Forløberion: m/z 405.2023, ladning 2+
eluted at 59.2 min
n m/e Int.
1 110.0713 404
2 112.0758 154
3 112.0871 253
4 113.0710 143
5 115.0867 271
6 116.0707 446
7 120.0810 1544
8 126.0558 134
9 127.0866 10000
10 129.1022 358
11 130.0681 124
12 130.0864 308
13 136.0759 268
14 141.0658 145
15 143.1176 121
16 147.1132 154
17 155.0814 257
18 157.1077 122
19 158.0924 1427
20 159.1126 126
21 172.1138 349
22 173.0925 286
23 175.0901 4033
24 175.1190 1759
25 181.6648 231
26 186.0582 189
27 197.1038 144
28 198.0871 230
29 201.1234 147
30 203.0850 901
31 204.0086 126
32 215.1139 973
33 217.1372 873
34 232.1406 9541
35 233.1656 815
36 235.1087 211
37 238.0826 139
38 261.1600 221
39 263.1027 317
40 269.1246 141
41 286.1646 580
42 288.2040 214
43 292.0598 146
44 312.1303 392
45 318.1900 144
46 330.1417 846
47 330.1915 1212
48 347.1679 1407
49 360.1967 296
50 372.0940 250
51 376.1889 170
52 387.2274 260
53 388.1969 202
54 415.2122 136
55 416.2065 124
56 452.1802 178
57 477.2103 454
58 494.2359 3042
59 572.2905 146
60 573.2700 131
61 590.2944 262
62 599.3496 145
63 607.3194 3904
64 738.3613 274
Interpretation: AMLFDGR (almost certain)
Molecular formula: C35H56N10O10S
Theoretical neutral mass: 808.3902 Da
Share of listed intensity explained: 61%
Bonds covered: 6 of 6
Protein match: DNA-directed RNA polymerase subunit beta (rpoB, P9WGY9)
Position in protein: 1008-1014
Protein's organism: Mycobacterium tuberculosis
Order not shown by the fragments: none
Fragment matches: 232.1406 is y2, 175.0901 is a2, 607.3194 is y5, 494.2359 is y4, 175.1190 is y1, 120.0810 is imm(F), 158.0924 is y1-NH3, 347.1679 is y3, 215.1139 is y2-NH3, 203.0850 is b2, 330.1417 is y3-NH3, 233.1656 is internal-LF-CO, 477.2103 is y4-NH3, 263.1027 is internal-FD, 738.3613 is y6, 590.2944 is y5-NH3, 112.0871 is imm(R-NH3), 261.1600 is internal-LF, 235.1087 is internal-FD-CO, 376.1889 is internal-LFD, 157.1077 is y1-H2O

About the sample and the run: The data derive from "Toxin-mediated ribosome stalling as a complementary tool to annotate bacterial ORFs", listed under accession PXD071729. Sampled organism(s): Mycobacterium tuberculosis H37Rv. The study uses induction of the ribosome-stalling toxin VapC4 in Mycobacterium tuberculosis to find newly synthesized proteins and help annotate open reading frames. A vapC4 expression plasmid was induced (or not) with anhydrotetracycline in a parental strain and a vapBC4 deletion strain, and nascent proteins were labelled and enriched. Proteins were cut into peptides with trypsin. Mass spectrometer: Orbitrap Eclipse.